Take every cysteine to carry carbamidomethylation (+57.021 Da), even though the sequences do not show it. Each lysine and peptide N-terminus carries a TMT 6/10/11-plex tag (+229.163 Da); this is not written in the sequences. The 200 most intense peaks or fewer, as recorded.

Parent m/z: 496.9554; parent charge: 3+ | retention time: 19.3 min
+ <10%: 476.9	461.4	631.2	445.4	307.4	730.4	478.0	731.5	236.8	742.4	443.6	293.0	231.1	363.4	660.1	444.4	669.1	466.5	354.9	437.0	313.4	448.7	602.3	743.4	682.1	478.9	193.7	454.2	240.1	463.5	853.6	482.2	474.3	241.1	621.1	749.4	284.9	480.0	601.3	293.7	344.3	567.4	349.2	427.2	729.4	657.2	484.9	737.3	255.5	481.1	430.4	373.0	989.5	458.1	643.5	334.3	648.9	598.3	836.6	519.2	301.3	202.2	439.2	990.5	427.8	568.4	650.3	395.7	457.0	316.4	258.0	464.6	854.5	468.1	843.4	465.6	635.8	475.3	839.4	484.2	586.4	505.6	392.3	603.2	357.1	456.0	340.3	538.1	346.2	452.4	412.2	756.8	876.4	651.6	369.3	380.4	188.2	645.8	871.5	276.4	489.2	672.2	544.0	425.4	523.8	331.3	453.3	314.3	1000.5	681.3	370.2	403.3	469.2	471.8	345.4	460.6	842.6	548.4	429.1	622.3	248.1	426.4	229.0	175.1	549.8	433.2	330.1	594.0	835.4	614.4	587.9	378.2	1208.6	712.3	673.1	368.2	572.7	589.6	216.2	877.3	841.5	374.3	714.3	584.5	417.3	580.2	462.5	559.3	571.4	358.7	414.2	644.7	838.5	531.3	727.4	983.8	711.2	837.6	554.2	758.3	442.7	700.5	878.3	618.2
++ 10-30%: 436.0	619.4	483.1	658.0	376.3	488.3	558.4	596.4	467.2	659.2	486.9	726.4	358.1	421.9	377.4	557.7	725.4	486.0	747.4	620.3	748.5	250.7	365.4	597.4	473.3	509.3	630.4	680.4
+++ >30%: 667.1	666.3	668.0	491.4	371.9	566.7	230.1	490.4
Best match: RNLEQENK
Assignment confidence: firm
Modifications: only the fixed ones; Elemental formula: C57[13C]8H111N17[15N]2O20; Precursor mass error: -1.2 ppm; Share of listed intensity explained: 19%; Cleavages seen: 6 of 7; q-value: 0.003; Source protein: Protein POF1B (Pof1b, Q8K4L4); Residues: 425-432; Taxon: Mus musculus
Peaks accounted for:
371.9,b4++
490.4,y2+
436.0,b5++
619.4,y3+
376.3,y1+
596.4,b3-NH3+
557.7,b7++
747.4,y4+
620.3,y3+ isotope
250.7,b2++
365.4,y4-H2O++
473.3,y2-NH3+
742.4,b4+
474.3,y2-NH3+ isotope
989.5,y6+
876.4,y5+
877.3,y5+ isotope

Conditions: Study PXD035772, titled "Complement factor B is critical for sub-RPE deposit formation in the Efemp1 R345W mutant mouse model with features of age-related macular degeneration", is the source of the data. The sample derives from Mus musculus. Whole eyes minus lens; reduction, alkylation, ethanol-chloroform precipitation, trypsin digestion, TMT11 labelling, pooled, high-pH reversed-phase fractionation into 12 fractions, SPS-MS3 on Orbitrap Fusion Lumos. Digest: trypsin. MS instrument: Orbitrap Fusion Lumos | fragmentation: CID. MS2 resolution: low (0.5 m/z tolerance).